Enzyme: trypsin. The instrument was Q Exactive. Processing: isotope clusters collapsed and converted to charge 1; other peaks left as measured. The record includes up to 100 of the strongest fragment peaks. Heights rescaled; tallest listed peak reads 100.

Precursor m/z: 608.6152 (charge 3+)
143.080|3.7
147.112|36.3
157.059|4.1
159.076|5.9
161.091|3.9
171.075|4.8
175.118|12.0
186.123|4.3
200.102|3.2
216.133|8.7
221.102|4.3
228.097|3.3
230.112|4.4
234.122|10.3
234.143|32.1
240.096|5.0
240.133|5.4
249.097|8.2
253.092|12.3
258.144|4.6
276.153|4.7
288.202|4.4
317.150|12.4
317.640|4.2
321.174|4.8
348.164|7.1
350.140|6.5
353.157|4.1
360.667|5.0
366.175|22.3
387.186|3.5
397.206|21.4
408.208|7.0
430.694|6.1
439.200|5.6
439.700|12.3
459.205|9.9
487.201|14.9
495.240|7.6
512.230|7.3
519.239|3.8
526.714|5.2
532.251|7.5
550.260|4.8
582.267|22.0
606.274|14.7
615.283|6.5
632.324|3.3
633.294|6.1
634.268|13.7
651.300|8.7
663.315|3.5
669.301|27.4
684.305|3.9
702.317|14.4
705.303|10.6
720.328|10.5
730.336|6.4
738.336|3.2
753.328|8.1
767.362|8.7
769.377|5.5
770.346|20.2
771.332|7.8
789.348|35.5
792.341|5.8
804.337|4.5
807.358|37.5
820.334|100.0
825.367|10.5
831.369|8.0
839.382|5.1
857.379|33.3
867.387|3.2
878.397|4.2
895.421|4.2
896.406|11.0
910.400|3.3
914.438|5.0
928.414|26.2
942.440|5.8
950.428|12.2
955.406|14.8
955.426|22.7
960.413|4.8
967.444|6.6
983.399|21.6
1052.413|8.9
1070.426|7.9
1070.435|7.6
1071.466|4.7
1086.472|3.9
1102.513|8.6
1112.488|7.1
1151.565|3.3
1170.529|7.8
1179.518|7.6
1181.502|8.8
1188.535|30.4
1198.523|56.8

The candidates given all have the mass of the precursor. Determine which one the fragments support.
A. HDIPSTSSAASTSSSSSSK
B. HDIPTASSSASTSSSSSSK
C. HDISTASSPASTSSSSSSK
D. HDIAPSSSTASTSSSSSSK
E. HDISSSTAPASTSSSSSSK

Answer: A

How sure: confident, 99%
Assignments:
y1	147.112
y3(2+)	161.091
y2-H2O	216.133
int. SAA	230.112
y2	234.143
b2	253.092
b6-H2O(2+)	317.150
y3	321.174
b3-H2O	348.164
b7-H2O(2+)	360.667
b3	366.175
y4	408.208
b9-H2O(2+)	439.700
y5	495.240
b5-H2O	532.251
b5	550.260
y6	582.267
b6-H2O	633.294
b6	651.300
y7	669.301
b7-H2O	720.328
b7	738.336
y8-NH3	753.328
y8	770.346
b8-H2O	807.358
b8	825.367
y9	857.379
b9-H2O	878.397
b9	896.406
y10-H2O	910.400
y10	928.414
b10	967.444